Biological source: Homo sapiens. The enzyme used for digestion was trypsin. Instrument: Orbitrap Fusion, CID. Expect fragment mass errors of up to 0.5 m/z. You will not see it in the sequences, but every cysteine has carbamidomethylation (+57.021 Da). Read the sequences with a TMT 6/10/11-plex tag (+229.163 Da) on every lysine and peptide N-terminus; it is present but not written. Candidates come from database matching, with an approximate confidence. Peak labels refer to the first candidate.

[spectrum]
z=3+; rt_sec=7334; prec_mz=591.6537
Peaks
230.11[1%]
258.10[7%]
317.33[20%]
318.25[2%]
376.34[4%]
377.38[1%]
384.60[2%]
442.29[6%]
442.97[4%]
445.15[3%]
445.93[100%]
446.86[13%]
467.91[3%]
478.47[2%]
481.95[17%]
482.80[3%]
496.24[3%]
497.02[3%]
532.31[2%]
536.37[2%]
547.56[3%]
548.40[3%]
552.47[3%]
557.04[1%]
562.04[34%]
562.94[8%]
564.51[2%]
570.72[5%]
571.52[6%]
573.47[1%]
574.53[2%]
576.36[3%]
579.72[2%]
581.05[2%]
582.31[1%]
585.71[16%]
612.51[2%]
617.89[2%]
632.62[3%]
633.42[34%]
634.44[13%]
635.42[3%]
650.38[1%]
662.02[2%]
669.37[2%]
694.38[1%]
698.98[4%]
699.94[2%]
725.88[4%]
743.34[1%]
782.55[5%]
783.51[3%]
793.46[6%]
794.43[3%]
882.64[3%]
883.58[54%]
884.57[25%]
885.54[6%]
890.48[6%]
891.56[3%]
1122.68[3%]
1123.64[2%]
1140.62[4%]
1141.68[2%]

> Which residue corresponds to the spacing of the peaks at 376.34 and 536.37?
Gap: 160.03 | Match: cysteine (C) with carbamidomethylation | Residue mass: 160.03

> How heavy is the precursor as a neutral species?
M = (m/z − 1.00728) × 3 = 1771.939 Da.

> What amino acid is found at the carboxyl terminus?
It is lysine (K).

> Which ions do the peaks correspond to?
376.34: y1 +K | 536.37: y2 +C | 633.42: y3 +P | 317.33: y3 2+ | 793.46: y4 +C | 890.48: y5 +P | 445.93: y5 2+ | 496.24: y6 2+ +T | 669.37: b3 +YLY | 782.55: b4 +L | 883.58: b5 +T | 442.29: b5 2+ | 1140.62: b7 +PC | 481.95: b6-H2O 2+ | 1122.68: b7-H2O | 562.04: b7-H2O 2+ | 585.71: parent-H2O 3+ | 377.38: y1 isotope | 783.51: b4 isotope | 794.43: y4 isotope | 884.57: b5 isotope | 891.56: y5 isotope | 1123.64: b7-H2O isotope | 1141.68: b7 isotope

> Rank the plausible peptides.
YLYLTPCPCK (0.99)